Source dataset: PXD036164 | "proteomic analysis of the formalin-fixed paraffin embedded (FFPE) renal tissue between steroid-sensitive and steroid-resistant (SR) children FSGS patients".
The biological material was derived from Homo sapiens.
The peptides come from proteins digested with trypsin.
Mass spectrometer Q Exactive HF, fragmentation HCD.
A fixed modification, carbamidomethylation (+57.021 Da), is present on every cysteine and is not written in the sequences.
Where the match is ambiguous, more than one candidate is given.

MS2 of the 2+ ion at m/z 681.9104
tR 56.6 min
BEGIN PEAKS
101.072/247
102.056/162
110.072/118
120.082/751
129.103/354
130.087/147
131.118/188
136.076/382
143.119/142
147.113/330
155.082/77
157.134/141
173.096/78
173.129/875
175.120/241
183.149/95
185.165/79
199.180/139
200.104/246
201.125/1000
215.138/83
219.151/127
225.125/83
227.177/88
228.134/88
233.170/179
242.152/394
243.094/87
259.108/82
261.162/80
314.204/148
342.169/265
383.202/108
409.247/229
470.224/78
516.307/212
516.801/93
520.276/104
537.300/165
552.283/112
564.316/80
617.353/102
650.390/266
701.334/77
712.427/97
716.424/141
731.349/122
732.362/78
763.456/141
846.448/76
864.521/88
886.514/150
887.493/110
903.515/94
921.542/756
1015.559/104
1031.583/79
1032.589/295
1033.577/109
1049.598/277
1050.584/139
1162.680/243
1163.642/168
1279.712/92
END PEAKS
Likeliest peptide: SLLQGTILQYVK
P(correct): 99%
Calculated mass: 1361.7919 Da; Mass error: +10.6 ppm; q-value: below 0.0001
Peak annotations: 101.072: immonium Q, 129.103: y1-H2O, 130.087: y1-NH3, 136.076: immonium Y, 147.113: y1, 173.129: a2, 199.180: int. LL-CO, 201.125: b2, 215.138: int. TI, 227.177: int. LL, 242.152: int. LQ, 314.204: b3, 409.247: y3, 516.307: y9-H2O^2, 520.276: y4-NH3, 537.300: y4, 650.390: y5, 763.456: y6, 864.521: y7, 903.515: y8-H2O, 921.542: y8, 1031.583: y9-H2O, 1032.589: y9-NH3, 1049.598: y9, 1162.680: y10